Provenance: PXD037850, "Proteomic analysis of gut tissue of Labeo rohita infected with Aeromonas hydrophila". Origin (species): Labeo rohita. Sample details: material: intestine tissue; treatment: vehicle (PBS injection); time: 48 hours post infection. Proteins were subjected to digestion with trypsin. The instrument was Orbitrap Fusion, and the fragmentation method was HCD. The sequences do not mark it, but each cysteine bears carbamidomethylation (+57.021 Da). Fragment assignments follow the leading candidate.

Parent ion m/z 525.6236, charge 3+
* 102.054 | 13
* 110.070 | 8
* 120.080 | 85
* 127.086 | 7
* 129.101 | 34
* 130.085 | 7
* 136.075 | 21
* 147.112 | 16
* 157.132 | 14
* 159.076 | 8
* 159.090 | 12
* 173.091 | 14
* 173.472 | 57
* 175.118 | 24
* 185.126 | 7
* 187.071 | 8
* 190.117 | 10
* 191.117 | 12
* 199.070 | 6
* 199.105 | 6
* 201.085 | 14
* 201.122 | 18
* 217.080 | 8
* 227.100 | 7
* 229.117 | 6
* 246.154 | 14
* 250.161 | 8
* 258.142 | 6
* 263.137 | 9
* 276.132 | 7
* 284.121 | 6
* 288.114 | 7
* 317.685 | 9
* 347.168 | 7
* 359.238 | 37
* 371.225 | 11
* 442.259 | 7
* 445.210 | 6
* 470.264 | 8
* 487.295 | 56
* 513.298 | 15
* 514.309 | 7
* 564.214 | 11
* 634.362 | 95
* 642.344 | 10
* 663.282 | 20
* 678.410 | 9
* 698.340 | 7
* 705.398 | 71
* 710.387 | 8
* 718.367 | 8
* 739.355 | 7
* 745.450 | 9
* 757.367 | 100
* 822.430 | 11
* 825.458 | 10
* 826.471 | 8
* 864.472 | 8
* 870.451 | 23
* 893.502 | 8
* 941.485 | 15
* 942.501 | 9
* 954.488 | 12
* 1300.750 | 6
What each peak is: [(757.367, "b7"), (634.362, "y5"), (120.080, "immonium F"), (705.398, "y6"), (487.295, "y4"), (359.238, "y3"), (175.118, "y1"), (870.451, "b8"), (201.122, "internal DI-CO"), (513.298, "b5"), (941.485, "b9"), (246.154, "y2"), (157.132, "internal IA-CO"), (201.085, "internal EA"), (173.091, "internal EA-CO"), (102.054, "immonium E"), (371.225, "b3"), (642.344, "b6"), (317.685, "y5^2"), (470.264, "y4-NH3"), (739.355, "b7-H2O"), (347.168, "internal AFQ"), (276.132, "internal FQ"), (185.126, "internal IA"), (442.259, "b4"), (229.117, "internal DI")]
Candidate sequences:
- KLEAAEDIAFQLAR | 99%
Mass error: +1.6 ppm | Share of listed intensity explained: 62% | Cleavages seen: 11 of 13 | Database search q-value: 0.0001 | Order taken from the database: K1-E3